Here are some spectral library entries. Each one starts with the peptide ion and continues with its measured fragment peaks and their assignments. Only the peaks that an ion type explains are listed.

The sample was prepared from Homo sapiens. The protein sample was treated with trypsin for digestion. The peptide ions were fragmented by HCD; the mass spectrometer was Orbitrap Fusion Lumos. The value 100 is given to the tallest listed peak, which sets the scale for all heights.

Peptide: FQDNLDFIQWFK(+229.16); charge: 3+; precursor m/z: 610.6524
    Masse 120.0809, Int. 67.24 = imm F
    Masse 159.0919, Int. 57.76 = imm W
    Masse 200.1398, Int. 3.15 = internal NL-CO
    Masse 228.1346, Int. 5.75 = internal NL
    Masse 230.0772, Int. 5.85 = internal DN
    Masse 230.1707, Int. 26.39 = intact tag
    Masse 235.1078, Int. 3.91 = internal DF-CO
    Masse 242.1498, Int. 4.10 = internal IQ
    Masse 244.0939, Int. 3.46 = internal QD
    Masse 259.1084, Int. 4.26 = b2-NH3
    Masse 262.1747, Int. 2.03 = y2++
    Masse 263.1037, Int. 4.14 = internal DF
    Masse 276.1346, Int. 13.61 = b2
    Masse 343.1624, Int. 8.64 = internal DNL
    Masse 346.7031, Int. 6.66 = y3-NH3++
    Masse 358.1369, Int. 2.77 = internal QDN
    Masse 374.1360, Int. 2.43 = b3-NH3
    Masse 376.1874, Int. 5.39 = internal LDF
    Masse 376.2767, Int. 81.59 = y1
    Masse 391.1613, Int. 6.14 = b3
    Masse 458.1892, Int. 6.74 = internal DNLD
    Masse 471.2194, Int. 2.35 = internal QDNL
    Masse 488.1790, Int. 3.48 = b4-NH3
    Masse 505.2024, Int. 3.98 = b4
    Masse 523.3447, Int. 100.00 = y2
    Masse 590.2930, Int. 2.53 = a5
    Masse 618.2889, Int. 7.07 = b5
    Masse 692.3973, Int. 2.83 = y3-NH3
    Masse 709.4231, Int. 55.42 = y3
    Masse 716.2928, Int. 5.79 = b6-NH3
    Masse 733.3154, Int. 12.30 = b6
    Masse 819.4686, Int. 3.03 = y4-H2O
    Masse 820.4563, Int. 22.38 = y4-NH3
    Masse 837.4808, Int. 16.41 = y4
    Masse 863.3606, Int. 7.20 = b7-NH3
    Masse 880.3818, Int. 5.75 = b7
    Masse 950.5582, Int. 2.12 = y5
Confidence: 0.99

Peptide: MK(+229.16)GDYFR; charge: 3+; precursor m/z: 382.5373
    Masse 112.0867, Int. 2.37 = imm R-NH3
    Masse 120.0804, Int. 17.88 = imm F
    Masse 136.0753, Int. 36.18 = imm Y
    Masse 158.0920, Int. 11.61 = y1-NH3
    Masse 175.1186, Int. 41.75 = y1
    Masse 230.1699, Int. 100.00 = intact tag
    Masse 264.6615, Int. 11.28 = b3-H2O++
    Masse 273.6666, Int. 7.15 = b3++
    Masse 305.1606, Int. 13.16 = y2-NH3
    Masse 322.1873, Int. 26.17 = y2
    Masse 331.1801, Int. 4.98 = b4++
    Masse 336.1201, Int. 2.77 = internal GDY
    Masse 468.2285, Int. 2.79 = y3-NH3
    Masse 485.2514, Int. 38.35 = y3
    Masse 486.2481, Int. 6.48 = b6++
    Masse 489.3051, Int. 5.84 = b2
    Masse 546.3278, Int. 6.69 = b3
    Masse 600.2778, Int. 10.25 = y4
    Masse 639.2879, Int. 2.90 = y5-H2O
    Masse 657.2999, Int. 15.78 = y5
    Masse 661.3549, Int. 4.82 = b4
Confidence: 0.95

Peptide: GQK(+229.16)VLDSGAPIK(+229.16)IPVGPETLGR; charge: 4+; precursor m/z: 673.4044
    Masse 169.0605, Int. 9.44 = b2-NH3
    Masse 169.1334, Int. 4.83 = internal PV-CO
    Masse 175.1189, Int. 7.51 = y1
    Masse 186.0871, Int. 13.68 = b2
    Masse 197.1285, Int. 2.58 = internal PV
    Masse 229.1185, Int. 2.93 = internal LD
    Masse 230.1701, Int. 69.04 = intact tag
    Masse 254.1494, Int. 4.47 = internal PVG
    Masse 272.1764, Int. 22.30 = b3++
    Masse 331.1242, Int. 3.67 = internal DSGA
    Masse 429.3386, Int. 10.71 = internal K(+229.16)V-CO
    Masse 446.2732, Int. 9.86 = y4
    Masse 457.3345, Int. 9.48 = internal K(+229.16)V
    Masse 463.2586, Int. 5.06 = y9++
    Masse 471.3489, Int. 4.79 = internal IK(+229.16)
    Masse 486.3230, Int. 5.92 = internal QK(+229.16)
    Masse 515.3495, Int. 8.41 = a3
    Masse 526.3191, Int. 4.87 = b3-NH3
    Masse 543.3450, Int. 65.23 = b3
    Masse 568.4013, Int. 24.76 = internal PIK(+229.16)
    Masse 570.4151, Int. 4.52 = internal K(+229.16)VL
    Masse 614.4171, Int. 8.59 = a4
    Masse 642.4129, Int. 23.80 = b4
    Masse 681.4852, Int. 17.27 = internal PIK(+229.16)I
    Masse 685.4426, Int. 7.75 = internal K(+229.16)VLD
    Masse 698.4305, Int. 14.67 = y11++
    Masse 729.3893, Int. 28.64 = y7
    Masse 754.9706, Int. 4.70 = y12++
    Masse 794.4913, Int. 2.66 = y13-H2O++
    Masse 803.4976, Int. 100.00 = y13++
    Masse 827.0043, Int. 6.72 = b12++
    Masse 828.4572, Int. 10.26 = y8
    Masse 835.8383, Int. 3.54 = y20+++
    Masse 839.0159, Int. 9.08 = y14++
    Masse 867.5259, Int. 16.85 = y15++
    Masse 870.5221, Int. 11.16 = b6
    Masse 883.5438, Int. 4.80 = b13++
    Masse 908.4885, Int. 4.46 = y9-NH3
    Masse 911.0429, Int. 32.35 = y16++
    Masse 925.5092, Int. 92.63 = y9
    Masse 959.5504, Int. 4.74 = y17-H2O++
    Masse 968.5565, Int. 46.14 = y17++
    Masse 1014.5780, Int. 4.42 = b8
    Masse 1025.0955, Int. 17.10 = y18++
    Masse 1038.5930, Int. 13.77 = y10
    Masse 1068.5974, Int. 2.89 = b9-NH3
    Masse 1085.6140, Int. 10.81 = b9
    Masse 1395.8595, Int. 2.73 = y11
Confidence: 0.99

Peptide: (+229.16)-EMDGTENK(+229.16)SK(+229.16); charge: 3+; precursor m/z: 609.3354
    Masse 230.1702, Int. 100.00 = intact tag
    Masse 331.2190, Int. 12.30 = a1
    Masse 359.2129, Int. 29.23 = b1
    Masse 376.2759, Int. 16.18 = y1
    Masse 410.7870, Int. 7.30 = y3++
    Masse 463.3086, Int. 17.28 = y2
    Masse 467.8085, Int. 27.88 = y4++
    Masse 490.2511, Int. 11.13 = b2
    Masse 603.3312, Int. 16.47 = precursor-H2O+++
    Masse 603.6634, Int. 22.43 = precursor-NH3+++
    Masse 605.2797, Int. 74.71 = b3
    Masse 611.3639, Int. 86.30 = y7++
    Masse 668.8723, Int. 13.63 = y8++
    Masse 725.8675, Int. 9.37 = b9++
    Masse 763.3515, Int. 6.14 = b5
    Masse 892.3945, Int. 13.39 = b6
Confidence: 0.99